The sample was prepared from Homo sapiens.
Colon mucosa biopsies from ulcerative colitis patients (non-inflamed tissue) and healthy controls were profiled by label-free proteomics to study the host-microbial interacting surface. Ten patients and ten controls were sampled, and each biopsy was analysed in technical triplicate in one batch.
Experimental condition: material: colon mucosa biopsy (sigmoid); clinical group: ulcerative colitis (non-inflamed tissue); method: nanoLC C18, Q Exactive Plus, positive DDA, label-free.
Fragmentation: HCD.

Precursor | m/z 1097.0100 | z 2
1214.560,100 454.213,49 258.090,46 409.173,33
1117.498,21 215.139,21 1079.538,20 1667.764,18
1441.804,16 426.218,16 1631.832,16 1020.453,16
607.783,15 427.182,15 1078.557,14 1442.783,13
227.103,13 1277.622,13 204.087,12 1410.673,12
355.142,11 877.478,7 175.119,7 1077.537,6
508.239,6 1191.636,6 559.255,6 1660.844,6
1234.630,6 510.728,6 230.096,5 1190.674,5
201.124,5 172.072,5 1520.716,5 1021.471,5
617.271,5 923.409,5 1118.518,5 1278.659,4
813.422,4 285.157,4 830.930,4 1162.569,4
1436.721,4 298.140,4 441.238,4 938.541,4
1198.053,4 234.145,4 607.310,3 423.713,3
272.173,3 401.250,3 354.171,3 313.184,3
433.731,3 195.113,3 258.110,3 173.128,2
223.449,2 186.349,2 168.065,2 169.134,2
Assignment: [Gln->pyro-Glu]-QDVTVPC[Carbamidomethyl]PVPPPPPC[Carbamidomethyl]C[Carbamidomethyl]HPR
ID confidence: 99%
Formula: C95H145N27O27S3 | Calculated mass: 2191.9965 Da | Precursor error: +4.1 ppm | Observed mass: 2192.005 Da | Order not shown by the fragments: Q1-T4, P6-C7, P8-V9, P13-H17
Assignments:
m/z 1214.560: y10
m/z 454.213: int(VPC[Carbamidomethyl]P)
m/z 409.173: b4-H2O
m/z 1117.498: y9
m/z 1667.764: y14
m/z 1020.453: y8
m/z 607.783: y10^2+
m/z 427.182: b4
m/z 1410.673: y12
m/z 355.142: int(PC[Carbamidomethyl]P)
m/z 175.119: y1
m/z 508.239: b5-H2O
m/z 559.255: y9^2+
m/z 923.409: y7
m/z 298.140: a3
m/z 272.173: y2